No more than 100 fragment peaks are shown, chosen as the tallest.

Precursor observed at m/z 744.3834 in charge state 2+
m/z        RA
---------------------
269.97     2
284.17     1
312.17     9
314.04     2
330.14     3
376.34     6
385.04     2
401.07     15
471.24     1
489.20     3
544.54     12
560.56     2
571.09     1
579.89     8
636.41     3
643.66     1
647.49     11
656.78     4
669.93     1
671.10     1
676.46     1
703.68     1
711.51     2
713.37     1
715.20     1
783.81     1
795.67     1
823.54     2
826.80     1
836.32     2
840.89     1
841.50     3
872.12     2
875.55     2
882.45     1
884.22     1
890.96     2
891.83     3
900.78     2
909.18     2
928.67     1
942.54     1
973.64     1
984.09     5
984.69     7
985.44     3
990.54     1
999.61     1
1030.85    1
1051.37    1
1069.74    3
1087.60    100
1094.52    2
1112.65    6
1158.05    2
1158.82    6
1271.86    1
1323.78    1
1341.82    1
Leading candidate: DTLAPDEVSALTQK [99%]
Calculated monoisotopic mass: 1486.7515 Da
Bonds covered: 6 of 13
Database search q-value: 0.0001
Protein match: Reticulon (RTN4, F1N405)
Protein positions: 822-835
Protein's organism: Bos taurus
Neutral mass: 1486.752 Da
Order taken from the database: D1-T2, P5-D6, E7-V8, S9-L11, T12-K14
Fragment ions: 312.17 b3-H2O, 330.14 b3, 376.34 y3, 544.54 y10++, 579.89 y11++, 636.41 y12++, 647.49 y6, 841.50 b8, 875.55 y8, 1069.74 y10-H2O, 1087.60 y10, 1112.65 b11, 1158.82 y11

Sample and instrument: The specimen is from Bos taurus. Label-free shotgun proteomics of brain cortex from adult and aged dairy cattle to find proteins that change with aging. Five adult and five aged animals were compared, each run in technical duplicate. Sample details: material: brain cortex; health: healthy; treatment: aged (16-24 years). Digestion protease: trypsin. Run on LTQ Orbitrap, fragmented with CID. The fragment scans are low resolution (about ±0.5 m/z).